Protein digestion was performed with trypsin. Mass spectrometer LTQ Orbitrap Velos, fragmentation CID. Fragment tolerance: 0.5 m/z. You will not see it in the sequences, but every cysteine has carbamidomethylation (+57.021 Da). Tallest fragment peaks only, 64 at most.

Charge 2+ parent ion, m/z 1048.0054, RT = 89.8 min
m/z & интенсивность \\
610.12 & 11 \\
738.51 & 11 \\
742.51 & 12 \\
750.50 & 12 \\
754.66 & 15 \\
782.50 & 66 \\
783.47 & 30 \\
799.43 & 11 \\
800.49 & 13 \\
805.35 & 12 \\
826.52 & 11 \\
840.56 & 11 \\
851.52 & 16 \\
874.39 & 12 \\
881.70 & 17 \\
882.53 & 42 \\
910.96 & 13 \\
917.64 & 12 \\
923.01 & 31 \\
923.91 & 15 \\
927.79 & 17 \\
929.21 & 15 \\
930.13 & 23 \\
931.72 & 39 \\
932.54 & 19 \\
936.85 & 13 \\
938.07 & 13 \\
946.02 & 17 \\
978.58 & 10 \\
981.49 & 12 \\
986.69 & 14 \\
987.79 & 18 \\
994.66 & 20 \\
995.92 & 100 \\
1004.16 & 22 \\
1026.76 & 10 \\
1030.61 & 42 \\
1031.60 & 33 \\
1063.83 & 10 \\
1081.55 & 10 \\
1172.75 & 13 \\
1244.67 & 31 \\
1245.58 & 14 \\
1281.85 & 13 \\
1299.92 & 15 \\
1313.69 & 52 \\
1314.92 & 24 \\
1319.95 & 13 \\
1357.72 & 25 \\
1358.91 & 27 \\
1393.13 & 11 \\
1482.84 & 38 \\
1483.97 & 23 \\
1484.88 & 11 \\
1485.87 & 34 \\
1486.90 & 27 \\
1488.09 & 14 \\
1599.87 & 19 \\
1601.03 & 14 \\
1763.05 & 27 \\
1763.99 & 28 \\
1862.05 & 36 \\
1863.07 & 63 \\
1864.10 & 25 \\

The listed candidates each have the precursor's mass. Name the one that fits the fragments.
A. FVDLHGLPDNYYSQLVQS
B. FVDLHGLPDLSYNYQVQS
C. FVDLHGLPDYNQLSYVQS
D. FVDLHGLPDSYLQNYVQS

Choose D, FVDLHGLPDSYLQNYVQS. The counts of b and y ions that match are 10 for A, 11 for B, 12 for C and 18 for D.

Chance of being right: 99%
Peak identities: 738.51 [y6], 851.52 [y7], 1313.69 [y11], 782.50 [b7], 994.66 [b9], 1081.55 [b10], 1244.67 [b11], 1357.72 [b12], 1485.87 [b13], 1599.87 [b14], 800.49 [b14(2+)], 1763.05 [b15], 1862.05 [b16], 931.72 [b16(2+)], 995.92 [b17(2+)], 783.47 [b7 isotope], 1245.58 [b11 isotope], 1486.90 [b13 isotope], 1601.03 [b14 isotope], 1763.99 [b15 isotope]